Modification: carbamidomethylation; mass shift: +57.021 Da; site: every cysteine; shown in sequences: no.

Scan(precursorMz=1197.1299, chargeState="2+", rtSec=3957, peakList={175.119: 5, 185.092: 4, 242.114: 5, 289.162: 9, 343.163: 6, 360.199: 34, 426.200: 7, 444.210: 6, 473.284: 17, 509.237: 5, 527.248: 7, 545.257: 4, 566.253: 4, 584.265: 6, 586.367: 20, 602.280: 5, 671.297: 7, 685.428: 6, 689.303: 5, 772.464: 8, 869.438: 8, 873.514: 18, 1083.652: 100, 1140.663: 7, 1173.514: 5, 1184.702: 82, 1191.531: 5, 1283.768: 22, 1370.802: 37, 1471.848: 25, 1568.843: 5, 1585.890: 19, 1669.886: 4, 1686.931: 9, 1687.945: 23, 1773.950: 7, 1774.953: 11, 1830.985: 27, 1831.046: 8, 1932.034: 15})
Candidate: STATTTGSTNTSVTPITSVLIANR
Chance of being right: 0.99
Cleavages seen: 18 of 23 | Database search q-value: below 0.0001 | Taxon: Sordaria macrospora | Precursor neutral mass: 2392.245 Da | Peptide ends: one end was not made by the enzyme | Stretches of unproven order: S1-T5, P15-I16
Explained peaks: y1 at 175.119, y2 at 289.162, y3 at 360.199, y4 at 473.284, y5 at 586.367, y6 at 685.428, y7 at 772.464, y8 at 873.514, y10 at 1083.652, y11 at 1184.702, y12 at 1283.768, y13 at 1370.802, y14 at 1471.848, y15 at 1585.890, y16 at 1686.931, y17 at 1773.950, y18 at 1830.985, y19 at 1932.034, b3-H2O at 242.114, b4-H2O at 343.163, b5-H2O at 444.210, b6-H2O at 545.257, b7-H2O at 602.280, b8-H2O at 689.303, y17 iso1 at 1774.953

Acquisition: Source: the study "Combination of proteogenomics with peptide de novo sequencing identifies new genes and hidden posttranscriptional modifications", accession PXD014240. The sample analysed here came from Sordaria macrospora. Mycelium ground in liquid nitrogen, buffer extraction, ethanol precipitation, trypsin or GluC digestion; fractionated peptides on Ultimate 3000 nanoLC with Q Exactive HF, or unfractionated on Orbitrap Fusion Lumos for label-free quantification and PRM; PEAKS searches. Sample conditions: strain: R19027 (wild type); genotype: wild type; genome: PRJNA391581; material: mycelium; time: 7 days; medium: BMM liquid medium; method: trypsin digestion, pH 8. Protein cleavage by trypsin.